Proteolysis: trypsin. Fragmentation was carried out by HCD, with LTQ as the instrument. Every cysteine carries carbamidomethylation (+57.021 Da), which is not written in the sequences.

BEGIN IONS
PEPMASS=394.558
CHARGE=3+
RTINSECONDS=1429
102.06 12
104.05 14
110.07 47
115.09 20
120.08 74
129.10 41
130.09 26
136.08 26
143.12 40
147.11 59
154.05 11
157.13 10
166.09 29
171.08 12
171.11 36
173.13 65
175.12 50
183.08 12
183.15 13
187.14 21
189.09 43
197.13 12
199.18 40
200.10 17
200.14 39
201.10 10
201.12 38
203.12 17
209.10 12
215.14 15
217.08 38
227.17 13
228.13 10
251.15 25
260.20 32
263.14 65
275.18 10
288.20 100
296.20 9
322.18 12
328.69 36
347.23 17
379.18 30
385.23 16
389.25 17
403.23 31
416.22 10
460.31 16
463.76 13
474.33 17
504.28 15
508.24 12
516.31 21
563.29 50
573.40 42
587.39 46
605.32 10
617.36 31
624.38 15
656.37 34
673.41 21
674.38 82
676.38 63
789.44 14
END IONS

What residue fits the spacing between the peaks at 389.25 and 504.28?
Observed difference: 115.03. Matching residue: aspartate (D). Residue mass: 115.03.

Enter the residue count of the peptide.
11 amino acid residues.

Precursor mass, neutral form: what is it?
The neutral mass is 1180.652 Da, from (m/z − 1.00728) × 3.

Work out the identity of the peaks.
175.12 = y1 +R; 288.20 = y2 +L; 389.25 = y3 +T; 504.28 = y4 +D; 605.32 = y5 +T; 789.44 = y7 +AL; 463.76 = y8++ +H; 115.09 = a2; 110.07 = immonium H

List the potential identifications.
AAIHALTDTLR
Estimated probability: 0.90
Next best: AALHALTDTLR (0.10)
I/L variants: identical fragment masses.

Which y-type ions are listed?
y1, y2, y3, y4, y5, y7 and y8.

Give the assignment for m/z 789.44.
That peak, m/z 789.44, is y7: the last 7 residues (ALTDTLR), charge 1+.

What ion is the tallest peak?
The ion at m/z 288.20 is y2, corresponding to the last 2 residues (LR), charge 1+.